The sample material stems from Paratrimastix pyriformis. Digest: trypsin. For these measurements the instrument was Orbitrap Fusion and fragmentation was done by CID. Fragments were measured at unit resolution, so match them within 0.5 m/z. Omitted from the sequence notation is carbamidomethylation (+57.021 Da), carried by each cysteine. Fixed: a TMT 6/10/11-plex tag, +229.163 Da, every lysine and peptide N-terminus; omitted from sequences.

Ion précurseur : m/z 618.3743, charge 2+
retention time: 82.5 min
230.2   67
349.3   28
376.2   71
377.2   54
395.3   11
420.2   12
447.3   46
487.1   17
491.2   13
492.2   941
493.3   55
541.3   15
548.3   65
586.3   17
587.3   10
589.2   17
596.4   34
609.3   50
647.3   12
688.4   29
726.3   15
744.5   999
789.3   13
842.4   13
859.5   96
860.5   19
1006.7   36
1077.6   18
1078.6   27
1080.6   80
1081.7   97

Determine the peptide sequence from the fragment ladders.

Precursor neutral mass is 1234.734 Da (m/z 618.3743, charge state 2+).

y ladder from the C-terminus, baseline water + proton = 19.018:
y1 376.2: +357.2 = K(+229.16)
y2 447.3: +71.1 = A
y3 548.3: +101.0 = T
y5 744.5: +196.2 = a gap that could be P + V
y6 859.5: +115.0 = D
Between the last y ion and the whole peptide (MH+): 376.2 = F with the terminal +229.16

b-ion series, N-terminus onward, starting at 1.007 (a proton):
b1 377.2: +376.2 = F with the terminal +229.16
b2 492.2: +115.0 = D
b4 688.4: +196.2 = a gap that could be P + V
Subtracting water and the last b ion from MH+: 529.3 = a gap (residues unknown)

That gives FD{196.2}TAK; these steps do not settle the rest.

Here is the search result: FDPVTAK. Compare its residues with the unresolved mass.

PV weighs 196.121, for the gap of 196.2.
The peptide's calculated mass is 1234.733 Da.

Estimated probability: 0.99
Assigned peaks: 349.3 [a1], 376.2 [y1], 377.2 [b1], 447.3 [y2], 492.2 [b2], 493.3 [b2 isotope], 548.3 [y3], 609.3 [precursor-18^2], 688.4 [b4], 744.5 [y5], 859.5 [y6]